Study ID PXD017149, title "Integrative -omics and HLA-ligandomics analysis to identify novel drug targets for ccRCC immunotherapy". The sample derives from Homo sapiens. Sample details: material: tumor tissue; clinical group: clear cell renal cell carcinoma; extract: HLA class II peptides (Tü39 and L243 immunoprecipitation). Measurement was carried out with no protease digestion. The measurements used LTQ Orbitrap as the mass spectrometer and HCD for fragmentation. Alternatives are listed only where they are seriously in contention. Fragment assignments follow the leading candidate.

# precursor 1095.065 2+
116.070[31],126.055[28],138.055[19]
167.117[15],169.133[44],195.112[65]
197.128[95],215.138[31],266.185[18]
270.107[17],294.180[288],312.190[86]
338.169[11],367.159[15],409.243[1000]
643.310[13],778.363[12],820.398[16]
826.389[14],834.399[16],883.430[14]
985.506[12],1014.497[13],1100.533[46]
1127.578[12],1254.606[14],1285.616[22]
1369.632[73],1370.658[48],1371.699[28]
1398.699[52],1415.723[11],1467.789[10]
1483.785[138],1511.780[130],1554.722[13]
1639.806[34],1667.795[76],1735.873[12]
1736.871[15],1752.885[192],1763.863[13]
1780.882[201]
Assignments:
116.070,y1
167.117,int PP-CO
195.112,int PP
197.128,y2-H2O
215.138,y2
270.107,b3
294.180,y3-H2O
312.190,y3
367.159,b4
409.243,y4
834.399,b16++
1254.606,b12
1369.632,b13
1554.722,b15
1639.806,a16
1667.795,b16
1752.885,a17
1763.863,b17-NH3
1780.882,b17
Leading candidate: GPDPSSPAFRIEDANLIPPVP - confident
Modified residues: none; Backbone bonds with an ion: 10 of 20; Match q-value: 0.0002; Organism: Homo sapiens; Residues whose order the peaks leave open: G1-D3, S5-E12, A14-N15